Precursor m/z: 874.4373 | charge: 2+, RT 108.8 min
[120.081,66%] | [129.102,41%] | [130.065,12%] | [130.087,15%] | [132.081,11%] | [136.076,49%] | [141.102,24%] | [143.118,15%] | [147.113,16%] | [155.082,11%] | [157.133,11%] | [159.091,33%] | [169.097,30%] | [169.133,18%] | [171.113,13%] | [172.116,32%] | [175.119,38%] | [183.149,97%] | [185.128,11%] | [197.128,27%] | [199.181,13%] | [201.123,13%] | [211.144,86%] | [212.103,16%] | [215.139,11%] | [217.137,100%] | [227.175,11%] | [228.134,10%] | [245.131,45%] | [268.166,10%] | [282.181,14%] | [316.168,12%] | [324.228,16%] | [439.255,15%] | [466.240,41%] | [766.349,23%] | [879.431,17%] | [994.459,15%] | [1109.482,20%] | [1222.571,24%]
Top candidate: MIAPILDDIANDYAGR (toss-up, 50%) or MIAPLLDDIANDYAGR (toss-up, 50%)
Labelled peaks (first sequence):
136.08  immonium Y
175.12  y1
217.14  a2
245.13  b2
282.18  int. IAP
316.17  b3
324.23  int. PIL
439.26  int. PILD
466.24  y4
766.35  y7
879.43  y8
994.46  y9
1109.48  y10
1222.57  y11

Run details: Conditions of this sample: organism: wastewater treatment plant microbial community; extract: total protein, tryptic peptides. Proteins were proteolysed with trypsin. These are HCD spectra acquired on Q Exactive Plus.